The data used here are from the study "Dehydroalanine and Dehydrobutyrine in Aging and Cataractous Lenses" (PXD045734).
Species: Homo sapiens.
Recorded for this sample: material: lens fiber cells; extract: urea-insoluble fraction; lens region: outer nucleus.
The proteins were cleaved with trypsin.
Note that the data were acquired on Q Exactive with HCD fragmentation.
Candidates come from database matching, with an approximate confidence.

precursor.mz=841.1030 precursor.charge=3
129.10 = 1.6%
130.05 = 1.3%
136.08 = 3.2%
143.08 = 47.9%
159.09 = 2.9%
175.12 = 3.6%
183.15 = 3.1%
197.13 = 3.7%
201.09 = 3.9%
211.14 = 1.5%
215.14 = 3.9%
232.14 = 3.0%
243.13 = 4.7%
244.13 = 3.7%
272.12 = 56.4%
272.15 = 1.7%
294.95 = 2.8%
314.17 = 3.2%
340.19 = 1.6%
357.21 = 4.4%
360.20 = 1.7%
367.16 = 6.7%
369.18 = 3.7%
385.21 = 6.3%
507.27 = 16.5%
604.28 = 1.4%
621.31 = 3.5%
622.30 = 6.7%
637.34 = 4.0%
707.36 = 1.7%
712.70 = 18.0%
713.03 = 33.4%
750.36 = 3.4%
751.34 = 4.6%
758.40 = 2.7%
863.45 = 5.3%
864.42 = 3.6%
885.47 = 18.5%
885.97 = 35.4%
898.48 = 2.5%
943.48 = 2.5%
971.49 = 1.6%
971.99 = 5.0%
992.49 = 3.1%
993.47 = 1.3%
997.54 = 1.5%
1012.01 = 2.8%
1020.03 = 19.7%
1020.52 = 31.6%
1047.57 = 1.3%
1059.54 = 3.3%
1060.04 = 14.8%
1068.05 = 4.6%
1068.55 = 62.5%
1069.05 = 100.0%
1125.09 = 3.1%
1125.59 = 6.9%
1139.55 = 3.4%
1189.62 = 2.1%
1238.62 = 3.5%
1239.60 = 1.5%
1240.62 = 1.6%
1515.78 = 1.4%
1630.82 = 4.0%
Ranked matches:
1. AAELPPGN(deam)YRLVVFELEN(deam)FQGR	likely
2. AAELPPGN(deam)YRLVVFELENFQGR via the M+1 peak	long shot
3. AAELPPGNYRLVVFELEN(deam)FQGR via the M+1 peak	long shot
The extra dalton could be deamidation or an isotope peak.
Organism: Homo sapiens | Neutral mass: 2520.287 Da
Marked peaks (first sequence): 175.12 -> y_1, 232.14 -> y_2, 360.20 -> y_3, 507.27 -> y_4, 622.30 -> y_5, 751.34 -> y_6, 864.42 -> y_7, 993.47 -> y_8, 1239.60 -> y_10, 943.48 -> y_15 2+, 971.99 -> y_16 2+, 1020.52 -> y_17 2+, 1069.05 -> y_18 2+, 1125.59 -> y_19 2+, 143.08 -> b_2, 272.12 -> b_3, 385.21 -> b_4, 885.97 -> b_16 2+, 367.16 -> y_6-H2O 2+, 1012.01 -> y_17-NH3 2+, 1060.04 -> y_18-H2O 2+, 244.13 -> a_3, 357.21 -> a_4, 183.15 -> internal-LP-CO, 201.09 -> internal-AE, 211.14 -> internal-LP, 215.14 -> internal-EL-CO, 243.13 -> internal-EL, 314.17 -> internal-AEL, 340.19 -> internal-ELP, 136.08 -> Y immonium